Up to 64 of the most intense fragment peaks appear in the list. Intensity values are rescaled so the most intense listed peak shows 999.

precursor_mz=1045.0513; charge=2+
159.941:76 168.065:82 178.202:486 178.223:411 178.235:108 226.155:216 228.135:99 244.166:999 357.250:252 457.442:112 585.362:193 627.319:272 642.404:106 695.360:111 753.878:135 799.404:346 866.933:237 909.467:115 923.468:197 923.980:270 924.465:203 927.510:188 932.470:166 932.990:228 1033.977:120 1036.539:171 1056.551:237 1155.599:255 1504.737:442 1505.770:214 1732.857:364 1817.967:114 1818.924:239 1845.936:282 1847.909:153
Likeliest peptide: AVNRADTAKEVSFDVELPK 99%
Modified residues: none
Formula: C91H149N25O31
Precursor mass error: +1.4 ppm
Intensity explained: 58%
Cleavages seen: 9 of 18
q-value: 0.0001
Protein: Inter-alpha-trypsin inhibitor heavy chain H3 (ITIH3, F7GAT4)
Species: Macaca mulatta
Residues whose order the peaks leave open: A1-D6, T7-A8, S12-F13, V15-E16, P18-K19
Ions assigned:
244.166,y2
1504.737,b14
1732.857,b16
799.404,b8
1845.936,b17
627.319,b6
1155.599,b11
357.250,y3
866.933,b16²⁺
1056.551,b10
226.155,y2-H2O
923.468,b17²⁺
585.362,y5
927.510,b9
1036.539,parent-NH3²⁺
695.360,b13²⁺

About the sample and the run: In terms of species, the sample is from Macaca mulatta. Recorded for this sample: material: depleted plasma; health: cortical injury of primary motor cortex; time: 14 days after injury (before second infusion). The digestion used trypsin. MS2 spectra: HCD, acquired on Orbitrap Fusion Lumos.